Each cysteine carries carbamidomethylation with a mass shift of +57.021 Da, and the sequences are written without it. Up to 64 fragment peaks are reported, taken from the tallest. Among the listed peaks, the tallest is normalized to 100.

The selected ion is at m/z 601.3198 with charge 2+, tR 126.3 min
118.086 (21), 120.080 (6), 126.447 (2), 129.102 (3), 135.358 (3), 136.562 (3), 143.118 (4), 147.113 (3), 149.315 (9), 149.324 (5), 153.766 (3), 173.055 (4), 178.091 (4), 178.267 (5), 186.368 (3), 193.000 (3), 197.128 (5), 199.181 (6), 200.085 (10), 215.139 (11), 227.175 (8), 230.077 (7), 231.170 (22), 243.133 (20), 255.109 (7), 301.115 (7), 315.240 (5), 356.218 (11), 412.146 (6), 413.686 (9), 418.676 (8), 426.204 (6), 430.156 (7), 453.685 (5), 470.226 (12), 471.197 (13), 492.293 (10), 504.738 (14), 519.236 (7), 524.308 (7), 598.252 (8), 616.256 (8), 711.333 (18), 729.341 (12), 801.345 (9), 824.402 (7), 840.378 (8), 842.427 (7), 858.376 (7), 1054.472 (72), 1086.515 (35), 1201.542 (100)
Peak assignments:
118.09: y1
231.17: y2
173.06: b2
230.08: b3
301.12: b4
430.16: b5
616.26: b7
729.34: b8
842.43: b9
412.15: b5-H2O
711.33: b8-H2O
356.22: int IIE
Peptide: GDGAESVIIELV 99%
PTMs: none
Molecular formula: C52H88N12O20
Calculated monoisotopic mass: 1200.6238 Da
Matched intensity: 22%
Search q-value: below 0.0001
From protein: Large ribosomal subunit protein bL17 (rplQ, Q99S46)
Position in protein: 111-122
Protein's organism: Staphylococcus aureus
Precursor neutral mass: 1200.625 Da
Residues the ladder does not order: G1-D2, S6-V7

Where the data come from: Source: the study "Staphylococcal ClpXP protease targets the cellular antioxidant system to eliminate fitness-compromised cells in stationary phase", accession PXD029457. The sample comes from Staphylococcus aureus. The study asks how Staphylococcus aureus maintains population fitness in stationary phase after growth with excess glucose, proposing that acetate-induced protein damage triggers ClpXP-dependent cell death by degrading antioxidant capacity. Proteomes of a clpP mutant and wild type were compared in stationary phase, with three biological replicates per group. The digesting enzyme was trypsin. The peptides were measured on Orbitrap Fusion Lumos.